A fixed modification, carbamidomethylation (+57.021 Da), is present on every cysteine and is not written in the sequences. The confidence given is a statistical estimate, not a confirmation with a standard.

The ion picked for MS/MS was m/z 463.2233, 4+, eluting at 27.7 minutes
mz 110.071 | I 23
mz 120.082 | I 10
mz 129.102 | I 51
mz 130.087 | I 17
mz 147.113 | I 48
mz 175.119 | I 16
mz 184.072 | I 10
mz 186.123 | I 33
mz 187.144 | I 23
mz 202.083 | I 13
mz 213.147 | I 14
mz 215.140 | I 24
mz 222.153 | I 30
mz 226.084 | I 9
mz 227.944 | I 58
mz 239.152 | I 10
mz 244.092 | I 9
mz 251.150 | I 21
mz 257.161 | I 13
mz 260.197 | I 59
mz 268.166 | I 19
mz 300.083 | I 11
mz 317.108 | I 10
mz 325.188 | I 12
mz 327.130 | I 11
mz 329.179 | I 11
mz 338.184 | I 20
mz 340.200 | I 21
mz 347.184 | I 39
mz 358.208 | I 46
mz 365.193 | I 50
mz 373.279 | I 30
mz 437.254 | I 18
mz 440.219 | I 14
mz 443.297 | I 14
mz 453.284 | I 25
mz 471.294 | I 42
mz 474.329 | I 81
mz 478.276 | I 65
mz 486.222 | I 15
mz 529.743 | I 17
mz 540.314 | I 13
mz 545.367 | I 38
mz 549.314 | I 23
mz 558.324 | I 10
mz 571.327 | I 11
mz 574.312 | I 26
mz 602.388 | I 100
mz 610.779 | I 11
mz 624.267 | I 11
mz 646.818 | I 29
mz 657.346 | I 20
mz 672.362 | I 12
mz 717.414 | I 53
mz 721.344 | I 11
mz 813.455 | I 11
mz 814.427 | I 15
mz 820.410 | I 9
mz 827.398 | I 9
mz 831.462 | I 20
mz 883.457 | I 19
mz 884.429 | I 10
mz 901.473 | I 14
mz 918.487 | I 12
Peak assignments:
478.276 → b(4)
365.193 → b(3)
347.184 → b(3)-H2O
574.312 → y(4)
549.314 → b(5)
110.071 → Imm-H
251.150 → b(2)
338.184 → y(2)
657.346 → y(5)-CH4SO
437.254 → y(3)
529.743 → y(8)++
175.119 → y(1)
486.222 → y(7)++
440.219 → b(8)++
721.344 → y(5)
820.410 → y(6)-CH4SO
Peptide call: HLNLAENSSYM(ox)HVYR (99%)
PTMs: oxidation on M11 | Mass error: +3.4 ppm | Measured neutral mass: 1848.864 Da | Order taken from the database: H1-L2, E6-N7, S9-Y10
Probably co-isolated: GKATISNDGATILK/3 at m/z 463.60, with y(1) 147.113, b(2) 186.123, b(3) 257.161, y(2) 260.197, b(4) 358.208, y(3) 373.279, b(5) 471.294, y(4) 474.329, y(5) 545.367, b(6) 558.324, y(6) 602.388, y(7) 717.414, y(8) 831.462, y(9) 918.487

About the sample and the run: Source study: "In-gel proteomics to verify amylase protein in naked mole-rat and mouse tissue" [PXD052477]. Species in the dataset: Mus musculus and Heterocephalus glaber. The peptides come from proteins digested with trypsin. Precursors were fragmented using HCD; instrument: Orbitrap Exploris 480.